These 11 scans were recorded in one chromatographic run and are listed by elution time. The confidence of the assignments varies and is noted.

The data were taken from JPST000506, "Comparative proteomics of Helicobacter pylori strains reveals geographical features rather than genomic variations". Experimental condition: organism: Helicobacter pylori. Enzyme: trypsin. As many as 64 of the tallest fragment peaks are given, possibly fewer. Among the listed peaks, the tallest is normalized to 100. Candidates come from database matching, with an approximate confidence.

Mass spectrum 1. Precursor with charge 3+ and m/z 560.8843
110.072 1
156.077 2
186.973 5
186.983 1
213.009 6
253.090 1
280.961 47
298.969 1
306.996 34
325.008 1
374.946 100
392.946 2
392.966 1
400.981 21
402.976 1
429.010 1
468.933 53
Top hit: unassigned

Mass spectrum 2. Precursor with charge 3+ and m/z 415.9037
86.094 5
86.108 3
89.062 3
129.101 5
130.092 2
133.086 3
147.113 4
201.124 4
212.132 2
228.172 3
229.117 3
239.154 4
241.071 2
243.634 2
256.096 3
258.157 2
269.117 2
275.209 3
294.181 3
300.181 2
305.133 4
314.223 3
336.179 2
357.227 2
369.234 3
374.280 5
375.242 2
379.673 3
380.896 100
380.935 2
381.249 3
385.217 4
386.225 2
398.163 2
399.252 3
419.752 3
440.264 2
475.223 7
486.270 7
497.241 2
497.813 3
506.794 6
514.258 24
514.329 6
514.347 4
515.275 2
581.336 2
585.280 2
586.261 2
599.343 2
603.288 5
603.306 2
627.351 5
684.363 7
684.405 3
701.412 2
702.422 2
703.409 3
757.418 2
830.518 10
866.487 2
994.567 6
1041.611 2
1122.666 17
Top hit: no reliable match

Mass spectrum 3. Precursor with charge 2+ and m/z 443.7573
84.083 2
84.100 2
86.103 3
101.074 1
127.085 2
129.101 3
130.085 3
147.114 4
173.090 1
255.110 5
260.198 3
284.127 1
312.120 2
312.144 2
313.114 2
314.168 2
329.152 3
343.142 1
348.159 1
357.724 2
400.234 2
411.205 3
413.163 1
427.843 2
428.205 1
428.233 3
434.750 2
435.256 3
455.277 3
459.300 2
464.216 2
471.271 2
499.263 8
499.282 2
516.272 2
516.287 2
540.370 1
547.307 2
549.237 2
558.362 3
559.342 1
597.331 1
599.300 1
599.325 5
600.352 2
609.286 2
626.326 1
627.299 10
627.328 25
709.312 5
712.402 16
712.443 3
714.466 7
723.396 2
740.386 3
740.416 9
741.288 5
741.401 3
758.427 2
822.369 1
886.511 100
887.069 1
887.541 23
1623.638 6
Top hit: (+57.02)-DRVAQIK [0.45] / D(+57.02)RVAQIK [0.40]
Annotation under the best match:
84.083 2 unassigned
84.100 2 unassigned
86.103 3 unassigned
101.074 1 unassigned
127.085 2 unassigned
129.101 3 unassigned
130.085 3 y1-NH3
147.114 4 y1
173.090 1 unassigned
255.110 5 unassigned
260.198 3 y2
284.127 1 unassigned
312.120 2 unassigned
312.144 2 unassigned
313.114 2 unassigned
314.168 2 b5(2+)
329.152 3 b2
343.142 1 unassigned
348.159 1 unassigned
357.724 2 unassigned
400.234 2 a3
411.205 3 b3-NH3
413.163 1 unassigned
427.843 2 unassigned
428.205 1 unassigned
428.233 3 b3
434.750 2 precursor-H2O(2+)
435.256 3 precursor-NH3(2+)
455.277 3 int RVAQ
459.300 2 y4
464.216 2 unassigned
471.271 2 a4
499.263 8 b4
499.282 2 unassigned
516.272 2 unassigned
516.287 2 unassigned
540.370 1 unassigned
547.307 2 unassigned
549.237 2 unassigned
558.362 3 y5
559.342 1 unassigned
597.331 1 unassigned
599.300 1 unassigned
599.325 5 unassigned
600.352 2 unassigned
609.286 2 unassigned
626.326 1 unassigned
627.299 10 unassigned
627.328 25 b5
709.312 5 unassigned
712.402 16 unassigned
712.443 3 unassigned
714.466 7 y6
723.396 2 b6-NH3
740.386 3 unassigned
740.416 9 b6
741.288 5 unassigned
741.401 3 unassigned
758.427 2 unassigned
822.369 1 unassigned
886.511 100 precursor
887.069 1 unassigned
887.541 23 unassigned
1623.638 6 unassigned

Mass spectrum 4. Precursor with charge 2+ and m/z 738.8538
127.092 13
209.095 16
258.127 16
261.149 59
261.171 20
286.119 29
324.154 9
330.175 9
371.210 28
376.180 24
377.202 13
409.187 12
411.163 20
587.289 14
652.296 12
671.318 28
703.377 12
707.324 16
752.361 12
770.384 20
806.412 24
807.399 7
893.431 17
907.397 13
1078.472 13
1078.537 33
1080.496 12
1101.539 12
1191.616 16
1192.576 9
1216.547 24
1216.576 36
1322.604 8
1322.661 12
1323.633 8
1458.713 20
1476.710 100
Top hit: GPMIGNHVSHAN(+0.98)NK [0.60] / GPMIGNHVSHANN(+0.98)K [0.30]
Annotation under the best match:
127.092 13 unassigned
209.095 16 unassigned
258.127 16 a3
261.149 59 unassigned
261.171 20 unassigned
286.119 29 b3
324.154 9 unassigned
330.175 9 unassigned
371.210 28 unassigned
376.180 24 y3
377.202 13 unassigned
409.187 12 unassigned
411.163 20 int SHAN(+0.98)
587.289 14 y11-H2O(2+)
652.296 12 unassigned
671.318 28 y6
703.377 12 unassigned
707.324 16 b7
752.361 12 y7-H2O
770.384 20 y7
806.412 24 b8
807.399 7 unassigned
893.431 17 b9
907.397 13 unassigned
1078.472 13 unassigned
1078.537 33 unassigned
1080.496 12 unassigned
1101.539 12 b11
1191.616 16 unassigned
1192.576 9 unassigned
1216.547 24 b12
1216.576 36 unassigned
1322.604 8 y12
1322.661 12 unassigned
1323.633 8 unassigned
1458.713 20 unassigned
1476.710 100 unassigned

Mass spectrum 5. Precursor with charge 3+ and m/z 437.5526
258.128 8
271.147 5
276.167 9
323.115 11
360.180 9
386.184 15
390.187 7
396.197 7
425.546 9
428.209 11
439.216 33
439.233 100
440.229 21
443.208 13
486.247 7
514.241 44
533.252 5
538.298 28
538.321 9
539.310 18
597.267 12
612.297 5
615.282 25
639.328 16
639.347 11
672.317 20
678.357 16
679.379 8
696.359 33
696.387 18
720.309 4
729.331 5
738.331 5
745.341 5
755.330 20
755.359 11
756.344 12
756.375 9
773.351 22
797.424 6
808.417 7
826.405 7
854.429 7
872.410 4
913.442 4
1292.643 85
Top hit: NRN(+0.98)GATGTVYTR [0.90] / N(+0.98)RNGATGTVYTR [0.05]
Annotation under the best match:
258.128 8 unassigned
271.147 5 b2
276.167 9 y2
323.115 11 unassigned
360.180 9 unassigned
386.184 15 b3
390.187 7 unassigned
396.197 7 unassigned
425.546 9 unassigned
428.209 11 b9-NH3(2+)
439.216 33 unassigned
439.233 100 y3
440.229 21 unassigned
443.208 13 b4
486.247 7 unassigned
514.241 44 b5
533.252 5 unassigned
538.298 28 y4
538.321 9 unassigned
539.310 18 unassigned
597.267 12 b6-H2O
612.297 5 unassigned
615.282 25 b6
639.328 16 unassigned
639.347 11 y5
672.317 20 b7
678.357 16 y6-H2O
679.379 8 unassigned
696.359 33 y6
696.387 18 unassigned
720.309 4 unassigned
729.331 5 unassigned
738.331 5 unassigned
745.341 5 unassigned
755.330 20 b8-H2O
755.359 11 unassigned
756.344 12 unassigned
756.375 9 unassigned
773.351 22 b8
797.424 6 y7
808.417 7 unassigned
826.405 7 unassigned
854.429 7 unassigned
872.410 4 b9
913.442 4 unassigned
1292.643 85 unassigned

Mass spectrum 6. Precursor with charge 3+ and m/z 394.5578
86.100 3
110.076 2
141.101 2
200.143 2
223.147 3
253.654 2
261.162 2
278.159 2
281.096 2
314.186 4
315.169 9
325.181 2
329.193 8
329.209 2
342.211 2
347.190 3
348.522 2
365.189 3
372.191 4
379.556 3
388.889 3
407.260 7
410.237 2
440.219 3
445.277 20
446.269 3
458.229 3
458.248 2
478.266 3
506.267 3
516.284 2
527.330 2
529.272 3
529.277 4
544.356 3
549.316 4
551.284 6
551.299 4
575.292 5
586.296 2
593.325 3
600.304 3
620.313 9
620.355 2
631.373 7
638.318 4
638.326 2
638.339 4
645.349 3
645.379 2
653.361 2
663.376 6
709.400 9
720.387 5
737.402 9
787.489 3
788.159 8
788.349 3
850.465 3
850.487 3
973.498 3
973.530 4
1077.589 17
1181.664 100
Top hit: (+57.02)-HKIDSVIQGK [0.25] / H(+57.02)KIDSVIQGK [0.10]
Annotation under the best match:
86.100 3 immonium L/I
110.076 2 unassigned
141.101 2 unassigned
200.143 2 unassigned
223.147 3 y4(2+)
253.654 2 unassigned
261.162 2 unassigned
278.159 2 unassigned
281.096 2 unassigned
314.186 4 y3-H2O
315.169 9 y3-NH3
325.181 2 unassigned
329.193 8 unassigned
329.209 2 unassigned
342.211 2 unassigned
347.190 3 unassigned
348.522 2 unassigned
365.189 3 y7-NH3(2+)
372.191 4 unassigned
379.556 3 unassigned
388.889 3 precursor-NH3(3+)
407.260 7 unassigned
410.237 2 unassigned
440.219 3 unassigned
445.277 20 y4
446.269 3 unassigned
458.229 3 unassigned
458.248 2 unassigned
478.266 3 unassigned
506.267 3 unassigned
516.284 2 unassigned
527.330 2 y5-NH3
529.272 3 unassigned
529.277 4 unassigned
544.356 3 y5
549.316 4 unassigned
551.284 6 unassigned
551.299 4 b4
575.292 5 unassigned
586.296 2 unassigned
593.325 3 unassigned
600.304 3 unassigned
620.313 9 b5-H2O
620.355 2 unassigned
631.373 7 y6
638.318 4 unassigned
638.326 2 b5
638.339 4 unassigned
645.349 3 unassigned
645.379 2 unassigned
653.361 2 unassigned
663.376 6 unassigned
709.400 9 a6
720.387 5 unassigned
737.402 9 b6
787.489 3 unassigned
788.159 8 unassigned
788.349 3 unassigned
850.465 3 unassigned
850.487 3 b7
973.498 3 unassigned
973.530 4 unassigned
1077.589 17 unassigned
1181.664 100 precursor

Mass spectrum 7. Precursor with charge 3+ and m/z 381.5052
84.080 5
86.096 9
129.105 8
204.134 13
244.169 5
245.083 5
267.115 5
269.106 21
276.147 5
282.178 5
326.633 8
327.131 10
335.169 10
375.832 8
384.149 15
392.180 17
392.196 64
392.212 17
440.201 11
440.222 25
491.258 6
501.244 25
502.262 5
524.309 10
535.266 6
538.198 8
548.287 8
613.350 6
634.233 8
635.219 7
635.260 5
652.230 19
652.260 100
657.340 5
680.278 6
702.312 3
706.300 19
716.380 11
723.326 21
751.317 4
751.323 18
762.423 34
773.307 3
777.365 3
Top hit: MHPGN(+0.98)NVGMGK [0.55] / MHPGNN(+0.98)VGMGK [0.35]
Annotation under the best match:
84.080 5 immonium K-NH3
86.096 9 unassigned
129.105 8 unassigned
204.134 13 y2
244.169 5 unassigned
245.083 5 unassigned
267.115 5 unassigned
269.106 21 b2
276.147 5 unassigned
282.178 5 unassigned
326.633 8 b6(2+)
327.131 10 unassigned
335.169 10 y3
375.832 8 precursor-NH3(3+)
384.149 15 int PGN(+0.98)N
392.180 17 unassigned
392.196 64 y4
392.212 17 unassigned
440.201 11 unassigned
440.222 25 unassigned
491.258 6 y5
501.244 25 unassigned
502.262 5 unassigned
524.309 10 unassigned
535.266 6 unassigned
538.198 8 b5
548.287 8 unassigned
613.350 6 unassigned
634.233 8 b6-H2O
635.219 7 b6-NH3
635.260 5 unassigned
652.230 19 unassigned
652.260 100 b6
657.340 5 unassigned
680.278 6 unassigned
702.312 3 unassigned
706.300 19 unassigned
716.380 11 unassigned
723.326 21 a7
751.317 4 b7
751.323 18 unassigned
762.423 34 unassigned
773.307 3 unassigned
777.365 3 y8

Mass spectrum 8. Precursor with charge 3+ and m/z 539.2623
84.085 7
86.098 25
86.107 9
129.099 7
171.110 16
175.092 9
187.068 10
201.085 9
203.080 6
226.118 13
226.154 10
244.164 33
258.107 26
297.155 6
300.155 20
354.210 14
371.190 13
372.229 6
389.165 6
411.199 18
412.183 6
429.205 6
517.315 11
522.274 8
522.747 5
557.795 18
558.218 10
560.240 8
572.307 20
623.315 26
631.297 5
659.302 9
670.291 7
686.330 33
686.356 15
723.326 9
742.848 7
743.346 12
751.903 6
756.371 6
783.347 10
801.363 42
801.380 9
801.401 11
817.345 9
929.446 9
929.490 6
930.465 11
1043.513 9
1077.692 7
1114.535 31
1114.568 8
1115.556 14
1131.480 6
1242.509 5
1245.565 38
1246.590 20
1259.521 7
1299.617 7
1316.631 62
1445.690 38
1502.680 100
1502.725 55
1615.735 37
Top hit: LGEAMANKN(+0.98)NAEQPK [0.70] / LGEAMANKNN(+0.98)AEQPK [0.20] / LGEAMAN(+0.98)KNNAEQPK [0.05]
Annotation under the best match:
84.085 7 unassigned
86.098 25 immonium L/I
86.107 9 unassigned
129.099 7 unassigned
171.110 16 b2
175.092 9 unassigned
187.068 10 unassigned
201.085 9 unassigned
203.080 6 unassigned
226.118 13 int QP
226.154 10 y2-H2O
244.164 33 y2
258.107 26 int EQ
297.155 6 unassigned
300.155 20 b3
354.210 14 unassigned
371.190 13 b4
372.229 6 y3
389.165 6 unassigned
411.199 18 unassigned
412.183 6 unassigned
429.205 6 unassigned
517.315 11 unassigned
522.274 8 unassigned
522.747 5 b10(2+)
557.795 18 unassigned
558.218 10 unassigned
560.240 8 unassigned
572.307 20 y5
623.315 26 unassigned
631.297 5 unassigned
659.302 9 unassigned
670.291 7 b7-NH3
686.330 33 unassigned
686.356 15 y6
723.326 9 y13(2+)
742.848 7 y14-H2O(2+)
743.346 12 y14-NH3(2+)
751.903 6 unassigned
756.371 6 unassigned
783.347 10 unassigned
801.363 42 unassigned
801.380 9 y7
801.401 11 unassigned
817.345 9 unassigned
929.446 9 unassigned
929.490 6 unassigned
930.465 11 unassigned
1043.513 9 y9
1077.692 7 unassigned
1114.535 31 y10
1114.568 8 unassigned
1115.556 14 unassigned
1131.480 6 unassigned
1242.509 5 unassigned
1245.565 38 y11
1246.590 20 unassigned
1259.521 7 unassigned
1299.617 7 y12-NH3
1316.631 62 y12
1445.690 38 y13
1502.680 100 y14
1502.725 55 unassigned
1615.735 37 unassigned

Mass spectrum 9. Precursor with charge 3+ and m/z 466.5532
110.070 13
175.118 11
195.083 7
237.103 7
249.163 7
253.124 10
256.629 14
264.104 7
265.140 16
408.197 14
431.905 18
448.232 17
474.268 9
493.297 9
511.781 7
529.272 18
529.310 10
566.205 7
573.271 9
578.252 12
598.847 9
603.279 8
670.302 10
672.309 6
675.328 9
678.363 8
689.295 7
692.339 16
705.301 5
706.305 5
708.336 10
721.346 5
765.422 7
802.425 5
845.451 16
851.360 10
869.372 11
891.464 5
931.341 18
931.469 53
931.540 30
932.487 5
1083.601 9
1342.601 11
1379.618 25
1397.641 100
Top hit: KREN(+0.98)YQSTHSF [0.45]
Annotation:
110.070 13 immonium H
175.118 11 unassigned
195.083 7 unassigned
237.103 7 unassigned
249.163 7 unassigned
253.124 10 unassigned
256.629 14 b4-NH3(2+)
264.104 7 unassigned
265.140 16 b4(2+)
408.197 14 unassigned
431.905 18 unassigned
448.232 17 unassigned
474.268 9 unassigned
493.297 9 unassigned
511.781 7 unassigned
529.272 18 b4
529.310 10 unassigned
566.205 7 unassigned
573.271 9 b9(2+)
578.252 12 y5
598.847 9 unassigned
603.279 8 unassigned
670.302 10 unassigned
672.309 6 unassigned
675.328 9 unassigned
678.363 8 unassigned
689.295 7 y6-NH3
692.339 16 b5
705.301 5 unassigned
706.305 5 y6
708.336 10 unassigned
721.346 5 unassigned
765.422 7 unassigned
802.425 5 unassigned
845.451 16 unassigned
851.360 10 y7-H2O
869.372 11 y7
891.464 5 unassigned
931.341 18 unassigned
931.469 53 unassigned
931.540 30 unassigned
932.487 5 unassigned
1083.601 9 unassigned
1342.601 11 unassigned
1379.618 25 unassigned
1397.641 100 precursor

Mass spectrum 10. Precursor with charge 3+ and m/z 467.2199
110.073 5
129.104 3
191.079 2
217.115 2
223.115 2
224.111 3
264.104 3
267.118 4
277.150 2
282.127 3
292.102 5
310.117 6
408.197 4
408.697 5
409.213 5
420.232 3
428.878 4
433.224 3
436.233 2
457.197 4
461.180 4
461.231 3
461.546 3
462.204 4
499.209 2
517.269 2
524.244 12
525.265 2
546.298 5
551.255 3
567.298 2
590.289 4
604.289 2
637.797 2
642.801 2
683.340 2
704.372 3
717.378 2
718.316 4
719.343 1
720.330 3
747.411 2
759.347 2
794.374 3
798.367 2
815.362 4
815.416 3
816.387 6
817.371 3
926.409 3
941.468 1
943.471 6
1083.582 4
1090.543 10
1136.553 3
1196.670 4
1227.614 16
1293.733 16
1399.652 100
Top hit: DGHFKPH(+57.02)DFSR [0.75]
Annotation:
110.073 5 immonium H
129.104 3 unassigned
191.079 2 unassigned
217.115 2 unassigned
223.115 2 unassigned
224.111 3 unassigned
264.104 3 unassigned
267.118 4 unassigned
277.150 2 unassigned
282.127 3 unassigned
292.102 5 b3-H2O
310.117 6 b3
408.197 4 y6(2+)
408.697 5 unassigned
409.213 5 y3
420.232 3 int KPH(+57.02)
428.878 4 y10(3+)
433.224 3 unassigned
436.233 2 unassigned
457.197 4 unassigned
461.180 4 unassigned
461.231 3 unassigned
461.546 3 precursor-NH3(3+)
462.204 4 unassigned
499.209 2 unassigned
517.269 2 unassigned
524.244 12 y4
525.265 2 unassigned
546.298 5 unassigned
551.255 3 unassigned
567.298 2 unassigned
590.289 4 unassigned
604.289 2 unassigned
637.797 2 unassigned
642.801 2 unassigned
683.340 2 unassigned
704.372 3 unassigned
717.378 2 unassigned
718.316 4 y5
719.343 1 unassigned
720.330 3 unassigned
747.411 2 unassigned
759.347 2 unassigned
794.374 3 unassigned
798.367 2 y6-NH3
815.362 4 unassigned
815.416 3 unassigned
816.387 6 unassigned
817.371 3 unassigned
926.409 3 unassigned
941.468 1 unassigned
943.471 6 y7
1083.582 4 unassigned
1090.543 10 y8
1136.553 3 unassigned
1196.670 4 unassigned
1227.614 16 y9
1293.733 16 unassigned
1399.652 100 precursor

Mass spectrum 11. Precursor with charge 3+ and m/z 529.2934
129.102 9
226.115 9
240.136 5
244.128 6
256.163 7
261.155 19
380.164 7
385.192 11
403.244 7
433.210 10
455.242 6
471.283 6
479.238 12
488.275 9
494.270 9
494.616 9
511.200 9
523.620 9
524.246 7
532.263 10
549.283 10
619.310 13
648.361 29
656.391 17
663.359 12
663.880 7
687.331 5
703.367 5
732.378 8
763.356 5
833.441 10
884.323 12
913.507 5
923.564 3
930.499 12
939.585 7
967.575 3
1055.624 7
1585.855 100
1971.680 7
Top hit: (+57.02)-RLSNKPTISVGDNK [0.55] / RLSNK(+57.02)PTISVGDNK [0.15]
Annotation under the best match:
129.102 9 y1-H2O
226.115 9 unassigned
240.136 5 unassigned
244.128 6 y2-NH3
256.163 7 unassigned
261.155 19 y2
380.164 7 unassigned
385.192 11 unassigned
403.244 7 unassigned
433.210 10 y4
455.242 6 unassigned
471.283 6 unassigned
479.238 12 unassigned
488.275 9 unassigned
494.270 9 unassigned
494.616 9 unassigned
511.200 9 unassigned
523.620 9 precursor-NH3(3+)
524.246 7 unassigned
532.263 10 y5
549.283 10 unassigned
619.310 13 y6
648.361 29 unassigned
656.391 17 b5
663.359 12 b12(2+)
663.880 7 unassigned
687.331 5 unassigned
703.367 5 unassigned
732.378 8 y7
763.356 5 unassigned
833.441 10 y8
884.323 12 unassigned
913.507 5 unassigned
923.564 3 unassigned
930.499 12 y9
939.585 7 a8
967.575 3 b8
1055.624 7 unassigned
1585.855 100 unassigned
1971.680 7 unassigned